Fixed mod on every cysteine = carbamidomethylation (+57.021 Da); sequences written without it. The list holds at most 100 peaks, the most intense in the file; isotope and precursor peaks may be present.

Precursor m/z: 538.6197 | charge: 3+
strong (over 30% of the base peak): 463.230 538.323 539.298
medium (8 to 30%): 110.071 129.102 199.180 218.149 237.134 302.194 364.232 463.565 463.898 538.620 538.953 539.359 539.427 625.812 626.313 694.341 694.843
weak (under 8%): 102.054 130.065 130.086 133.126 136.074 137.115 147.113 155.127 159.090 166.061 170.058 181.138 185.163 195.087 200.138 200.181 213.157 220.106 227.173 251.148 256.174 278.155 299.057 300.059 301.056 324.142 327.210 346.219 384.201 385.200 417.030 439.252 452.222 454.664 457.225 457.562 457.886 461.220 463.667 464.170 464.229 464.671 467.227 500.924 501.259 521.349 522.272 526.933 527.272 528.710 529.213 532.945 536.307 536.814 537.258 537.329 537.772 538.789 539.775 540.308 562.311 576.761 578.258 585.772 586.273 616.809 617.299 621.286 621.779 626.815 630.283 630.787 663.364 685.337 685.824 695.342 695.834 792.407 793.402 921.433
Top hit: LIHGSGKEETSKEAK
Posterior probability: 99%
PTMs: none; Chemical formula: C68H116N20O25; Share of listed intensity explained: 46%; Bond coverage: 8 of 14; Taxon: Homo sapiens; Neutral mass: 1612.837 Da
Annotated peaks: 102.054 = imm(E) | 110.071 = imm(H) | 129.102 = y1-H2O | 130.086 = y1-NH3 | 147.113 = y1 | 199.180 = a2 | 200.138 = y2-H2O | 200.181 = a2 iso1 | 218.149 = y2 | 227.173 = b2 | 346.219 = b3-H2O | 364.232 = b3 | 452.222 = y8-H2O^2 | 463.230 = y13^3 | 463.565 = y13^3 iso1 | 463.898 = y13^3 iso2 | 464.229 = y13^3 iso3 | 500.924 = y14^3 | 501.259 = y14^3 iso1 | 532.945 = p-NH3^3 | 538.620 = p^3 | 538.953 = p^3 iso1 | 562.311 = y5 | 616.809 = y12-H2O^2 | 617.299 = y12-NH3^2 | 625.812 = y12^2 | 626.313 = y12^2 iso1 | 626.815 = y12^2 iso2 | 663.364 = y6 | 685.337 = y13-H2O^2 | 685.824 = y13-NH3^2 | 694.341 = y13^2 | 694.843 = y13^2 iso1 | 695.342 = y13^2 iso2 | 792.407 = y7

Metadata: Species: Homo sapiens. Recorded for this sample: extract: whole proteome; method: triplex SILAC (light/medium/heavy), basic reversed-phase fractionation, Q Exactive; silac mix: light lenalidomide 1 uM, medium lenalidomide 10 uM, heavy DMSO; fraction: 14. Proteolysis: trypsin. Note that fragmentation was by HCD.